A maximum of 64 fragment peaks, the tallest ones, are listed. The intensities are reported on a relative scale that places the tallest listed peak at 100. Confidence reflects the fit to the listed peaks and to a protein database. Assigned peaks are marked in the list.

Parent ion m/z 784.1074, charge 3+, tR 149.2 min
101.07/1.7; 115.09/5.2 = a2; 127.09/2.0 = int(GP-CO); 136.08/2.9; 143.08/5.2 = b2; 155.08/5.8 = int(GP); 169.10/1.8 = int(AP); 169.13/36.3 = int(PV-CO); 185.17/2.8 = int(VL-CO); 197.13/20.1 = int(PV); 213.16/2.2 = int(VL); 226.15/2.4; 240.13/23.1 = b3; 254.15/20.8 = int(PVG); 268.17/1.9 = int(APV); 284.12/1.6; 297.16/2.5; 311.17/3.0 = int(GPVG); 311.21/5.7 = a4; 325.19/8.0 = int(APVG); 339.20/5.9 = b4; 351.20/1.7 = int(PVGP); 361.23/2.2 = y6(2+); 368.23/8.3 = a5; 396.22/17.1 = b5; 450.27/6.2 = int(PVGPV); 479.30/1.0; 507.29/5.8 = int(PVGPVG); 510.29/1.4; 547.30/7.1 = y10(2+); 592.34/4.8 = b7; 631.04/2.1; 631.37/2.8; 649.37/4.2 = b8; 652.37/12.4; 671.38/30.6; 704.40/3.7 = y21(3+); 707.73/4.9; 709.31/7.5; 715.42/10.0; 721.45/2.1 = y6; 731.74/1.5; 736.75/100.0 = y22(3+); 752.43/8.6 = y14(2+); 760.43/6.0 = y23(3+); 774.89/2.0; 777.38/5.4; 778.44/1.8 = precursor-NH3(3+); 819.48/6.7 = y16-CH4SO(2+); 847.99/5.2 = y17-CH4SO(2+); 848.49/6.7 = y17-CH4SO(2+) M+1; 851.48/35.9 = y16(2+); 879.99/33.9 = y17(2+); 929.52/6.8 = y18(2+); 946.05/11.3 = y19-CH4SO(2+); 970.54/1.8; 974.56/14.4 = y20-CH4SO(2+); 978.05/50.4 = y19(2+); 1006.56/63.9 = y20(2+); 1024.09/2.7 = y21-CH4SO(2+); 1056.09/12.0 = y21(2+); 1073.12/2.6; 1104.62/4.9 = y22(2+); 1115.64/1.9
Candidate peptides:
#1 AAPVGPVGPTPTVLPM(+15.99)GAPVPRPR 90%
Molecular formula: C106H176N30O28S
Calculated monoisotopic mass: 2349.2991 Da
Precursor mass error: +0.5 ppm
Explained intensity: 85%
Backbone bonds with an ion: 11 of 23
From protein: Splicing factor 3B subunit 2 (SF3B2, Q13435)
Position in protein: 224-247
Organism: Homo sapiens
Measured neutral mass: 2349.300 Da

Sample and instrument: The sample derives from Homo sapiens. Sample details: material: cells; strain: 143B.TK- and its rho0 derivative (mixed); method: SILAC labelling, Q Exactive; silac mix: rho0 cells versus parental 143B.TK- cells. Fragmentation method: HCD.